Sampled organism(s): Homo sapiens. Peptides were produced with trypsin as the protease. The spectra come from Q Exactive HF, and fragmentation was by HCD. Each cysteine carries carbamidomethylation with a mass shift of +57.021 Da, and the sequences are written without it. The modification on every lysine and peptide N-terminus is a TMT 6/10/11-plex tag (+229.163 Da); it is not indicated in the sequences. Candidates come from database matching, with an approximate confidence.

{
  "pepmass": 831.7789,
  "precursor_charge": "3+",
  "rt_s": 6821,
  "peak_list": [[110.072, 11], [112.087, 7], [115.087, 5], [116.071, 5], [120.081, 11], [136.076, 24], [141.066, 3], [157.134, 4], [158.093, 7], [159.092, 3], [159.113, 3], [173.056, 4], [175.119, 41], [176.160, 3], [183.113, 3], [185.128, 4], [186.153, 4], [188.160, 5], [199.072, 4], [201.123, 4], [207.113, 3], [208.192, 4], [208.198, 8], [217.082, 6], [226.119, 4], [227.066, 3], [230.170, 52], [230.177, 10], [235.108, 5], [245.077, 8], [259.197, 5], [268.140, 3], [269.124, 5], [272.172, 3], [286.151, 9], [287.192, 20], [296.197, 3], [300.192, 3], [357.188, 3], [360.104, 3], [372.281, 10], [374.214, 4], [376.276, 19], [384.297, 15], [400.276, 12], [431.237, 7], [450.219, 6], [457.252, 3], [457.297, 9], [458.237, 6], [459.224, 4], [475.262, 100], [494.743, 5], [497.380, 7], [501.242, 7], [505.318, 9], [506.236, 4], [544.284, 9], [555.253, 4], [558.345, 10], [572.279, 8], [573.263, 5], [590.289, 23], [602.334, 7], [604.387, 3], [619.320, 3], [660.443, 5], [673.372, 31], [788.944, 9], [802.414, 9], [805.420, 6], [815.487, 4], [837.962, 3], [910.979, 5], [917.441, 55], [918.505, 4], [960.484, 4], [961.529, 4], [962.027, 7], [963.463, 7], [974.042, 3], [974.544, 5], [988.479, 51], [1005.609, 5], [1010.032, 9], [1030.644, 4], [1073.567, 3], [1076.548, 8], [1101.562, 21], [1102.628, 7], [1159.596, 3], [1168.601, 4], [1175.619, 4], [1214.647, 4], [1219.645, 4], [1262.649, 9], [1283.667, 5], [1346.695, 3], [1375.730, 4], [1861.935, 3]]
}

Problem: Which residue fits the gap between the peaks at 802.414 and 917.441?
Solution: The peaks are 115.027 apart, matching aspartate (D) with residue mass 115.027.

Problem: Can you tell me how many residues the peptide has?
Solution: The peptide is 21 residues long.

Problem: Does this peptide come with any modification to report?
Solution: Yes: deamidation on N17.

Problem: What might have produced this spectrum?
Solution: {"GLGTDEDAIISVLAYRN[+0.9840]TAQR": 0.99}

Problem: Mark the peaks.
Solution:
175.119: y1
374.214: y3
475.262: y4
590.289: y5
788.944: y14++
910.979: y16++
287.192: b1
400.276: b2
457.297: b3
558.345: b4
673.372: b5
802.414: b6
917.441: b7
988.479: b8
1101.562: b9
1214.647: b10
1010.032: b17++
158.093: y1-NH3
286.151: y2-NH3
357.188: y3-NH3
457.252: y4-H2O
458.237: y4-NH3
572.279: y5-H2O
573.263: y5-NH3
963.463: y8-NH3
1076.548: y9-NH3
1175.619: y10-NH3
1262.649: y11-NH3
1375.730: y12-NH3
1283.667: b11-H2O
259.197: a1
372.281: a2
960.484: a8
1073.567: a9
157.134: internal AI-CO
183.113: internal IS-H2O
185.128: internal AI
199.072: internal TD-H2O
201.123: internal IS
207.113: internal AY-CO
217.082: internal TD
227.066: internal DE-H2O
235.108: internal AY
245.077: internal DE
300.192: internal ISV
360.104: internal DED
506.236: internal AYRN[+0.9840]
112.087: R-NH3 immonium
136.076: Y immonium
230.170: cleaved tag

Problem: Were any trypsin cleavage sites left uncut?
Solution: The sequence shows 1: after R16.

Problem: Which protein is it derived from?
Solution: Annexin A4 (ANXA4, P09525), residues 29 to 49.

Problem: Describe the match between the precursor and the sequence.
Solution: A theoretical m/z of 831.7764 puts the error at +3.0 ppm.